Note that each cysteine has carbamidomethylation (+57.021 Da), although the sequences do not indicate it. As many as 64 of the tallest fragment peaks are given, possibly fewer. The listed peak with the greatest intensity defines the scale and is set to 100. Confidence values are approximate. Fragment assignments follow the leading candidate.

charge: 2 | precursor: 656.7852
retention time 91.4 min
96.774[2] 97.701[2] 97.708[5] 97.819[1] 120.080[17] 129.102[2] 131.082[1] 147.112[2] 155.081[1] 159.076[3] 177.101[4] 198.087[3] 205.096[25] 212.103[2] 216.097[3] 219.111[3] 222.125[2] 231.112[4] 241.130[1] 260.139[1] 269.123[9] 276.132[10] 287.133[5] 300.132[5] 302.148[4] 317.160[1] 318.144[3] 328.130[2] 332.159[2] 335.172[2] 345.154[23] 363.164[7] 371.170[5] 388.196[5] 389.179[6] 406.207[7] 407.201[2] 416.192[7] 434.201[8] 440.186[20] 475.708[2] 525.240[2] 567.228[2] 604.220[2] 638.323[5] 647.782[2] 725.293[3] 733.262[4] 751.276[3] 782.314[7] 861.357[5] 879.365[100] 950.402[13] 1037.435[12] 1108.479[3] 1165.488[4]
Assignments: y(1) +K at 147.112 | y(4) +CME at 567.228 | y(6) +GT at 725.293 | y(7) +G at 782.314 | y(8) +P at 879.365 | y(8)^2 at 440.186 | y(9) +A at 950.402 | y(9)^2 at 475.708 | y(11) +AS at 1108.479 | y(12) +G at 1165.488 | b(2) +FG at 205.096 | b(3) +A at 276.132 | b(4) +S at 363.164 | b(5) +A at 434.201 | y(1)-18 at 129.102 | y(3)-18 at 389.179 | y(8)-18 at 861.357 | b(4)-18 at 345.154 | b(5)-18 at 416.192 | a(2) at 177.101 | a(4) at 335.172 | a(5) at 406.207 | p-18^2 at 647.782 | internal-AS-28 at 131.082 | internal-PG at 155.081 | internal-AS at 159.076 | internal-GAS-18 at 198.087 | internal-PGG at 212.103 | internal-GAS at 216.097 | internal-GASA at 287.133 | internal-PGGTCM at 604.220 | imm. F at 120.080
Call: FGASAPGGTCMEK - 99%
Elemental formula: C54H85N15O19S2 | Calculated monoisotopic mass: 1311.5588 Da | Intensity explained: 78% | Bonds covered: 9 of 12 | Precursor neutral mass: 1311.556 Da | Peptide ends: one end was not made by the enzyme | Order taken from the database: G8-T9, C10-E12

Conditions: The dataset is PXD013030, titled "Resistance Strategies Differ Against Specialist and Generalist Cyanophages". The sample: organism: Synechococcus; treatment: cyanophage infection. Cleaved with trypsin. Instrument used: Q Exactive. Fragmentation used: HCD.